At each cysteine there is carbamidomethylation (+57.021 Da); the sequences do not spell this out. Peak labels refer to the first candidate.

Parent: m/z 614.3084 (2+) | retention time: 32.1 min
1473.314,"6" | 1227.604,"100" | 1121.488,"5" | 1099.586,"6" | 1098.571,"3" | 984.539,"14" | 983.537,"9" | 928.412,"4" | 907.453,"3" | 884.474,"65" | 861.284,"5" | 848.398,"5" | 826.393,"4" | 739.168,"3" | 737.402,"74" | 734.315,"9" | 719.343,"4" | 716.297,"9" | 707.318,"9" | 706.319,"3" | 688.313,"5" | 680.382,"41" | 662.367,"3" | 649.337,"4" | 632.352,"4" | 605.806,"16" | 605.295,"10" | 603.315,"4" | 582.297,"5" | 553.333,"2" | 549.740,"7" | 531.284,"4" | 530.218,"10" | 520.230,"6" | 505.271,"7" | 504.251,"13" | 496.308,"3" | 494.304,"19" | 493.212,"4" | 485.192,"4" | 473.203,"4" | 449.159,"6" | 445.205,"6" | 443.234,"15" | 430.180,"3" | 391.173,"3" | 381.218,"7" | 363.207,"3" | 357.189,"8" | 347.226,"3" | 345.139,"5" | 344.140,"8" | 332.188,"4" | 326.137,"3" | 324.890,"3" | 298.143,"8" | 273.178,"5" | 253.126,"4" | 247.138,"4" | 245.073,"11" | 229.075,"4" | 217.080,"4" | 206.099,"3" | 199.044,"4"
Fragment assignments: 253.126: y2 +PH, 381.218: y3 +K, 494.304: y4 +I, 680.382: y5 +W, 737.402: y6 +G, 884.474: y7 +F, 983.537: y8 +V, 1098.571: y9 +D, 245.073: b2 +ED, 344.140: b3 +V, 734.315: b6 +FGW, 332.188: y5-17^2+, 326.137: b3-18, 473.203: b4-18, 530.218: b5-18, 716.297: b6-18, 217.080: a2, 605.295: parent-18^2+, 605.806: parent-17^2+, 1227.604: parent, 357.189: internal-GWI, 391.173: internal-FGW
Possible peptides:
* EDVFGWIKPH (prob. 99%)
Chemical formula: C59H82N14O15 | Calculated monoisotopic mass: 1226.6084 Da | Precursor error: -5.0 ppm | Share of listed intensity explained: 66% | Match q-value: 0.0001 | Source protein: Arginase (PDIGIT_LOCUS7705, A0A9W4XVK1) | Taxon: Periconia digitata | Neutral mass: 1226.602 Da | Peptide ends: one end was not made by the enzyme

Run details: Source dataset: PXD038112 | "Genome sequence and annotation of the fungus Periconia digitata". Sampled organism(s): Periconia digitata. Conditions of this sample: strain: Y3 (CNCM I-4278); material: mycelium. Enzymatic digestion was performed using trypsin. Instrument used: timsTOF Pro.